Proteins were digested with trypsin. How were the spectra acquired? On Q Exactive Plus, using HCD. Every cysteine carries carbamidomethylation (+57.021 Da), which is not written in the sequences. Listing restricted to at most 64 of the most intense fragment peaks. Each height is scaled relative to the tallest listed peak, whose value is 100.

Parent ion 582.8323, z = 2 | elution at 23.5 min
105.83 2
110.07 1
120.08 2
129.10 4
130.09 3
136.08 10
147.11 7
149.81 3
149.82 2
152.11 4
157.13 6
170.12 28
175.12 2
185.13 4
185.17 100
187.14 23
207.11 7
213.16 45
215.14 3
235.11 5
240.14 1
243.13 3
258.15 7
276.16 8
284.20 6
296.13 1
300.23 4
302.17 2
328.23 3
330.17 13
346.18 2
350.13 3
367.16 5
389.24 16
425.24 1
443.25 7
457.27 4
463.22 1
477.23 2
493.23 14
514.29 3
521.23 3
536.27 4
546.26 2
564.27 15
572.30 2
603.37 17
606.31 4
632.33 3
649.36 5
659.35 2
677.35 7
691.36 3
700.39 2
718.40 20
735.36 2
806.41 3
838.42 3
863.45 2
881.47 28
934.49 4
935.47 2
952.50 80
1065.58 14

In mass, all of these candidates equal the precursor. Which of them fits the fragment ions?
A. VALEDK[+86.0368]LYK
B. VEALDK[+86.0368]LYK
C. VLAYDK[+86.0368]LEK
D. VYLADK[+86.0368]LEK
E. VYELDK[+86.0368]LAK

C: VLAYDK[+86.0368]LEK.

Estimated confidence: very likely, 90%
Peak labels: 129.10 (y1-H2O) | 130.09 (y1-NH3) | 136.08 (immonium Y) | 147.11 (y1) | 157.13 (int. LA-CO) | 185.13 (int. LA) | 185.17 (a2) | 207.11 (int. AY-CO) | 213.16 (b2) | 215.14 (int. LE-CO) | 235.11 (int. AY) | 243.13 (int. LE) | 258.15 (y2-H2O) | 276.16 (y2) | 284.20 (b3) | 300.23 (int. K[+86.0368]L-CO) | 302.17 (int. DK[+86.0368]-CO) | 328.23 (int. K[+86.0368]L) | 330.17 (int. DK[+86.0368]) | 350.13 (int. AYD) | 389.24 (y3) | 443.25 (int. DK[+86.0368]L) | 457.27 (int. K[+86.0368]LE) | 463.22 (int. LAYD) | 493.23 (int. YDK[+86.0368]) | 564.27 (int. AYDK[+86.0368]) | 572.30 (int. DK[+86.0368]LE) | 603.37 (y4) | 606.31 (int. YDK[+86.0368]L) | 700.39 (y5-H2O) | 718.40 (y5) | 863.45 (y6-H2O) | 881.47 (y6) | 934.49 (y7-H2O) | 935.47 (y7-NH3) | 952.50 (y7) | 1065.58 (y8)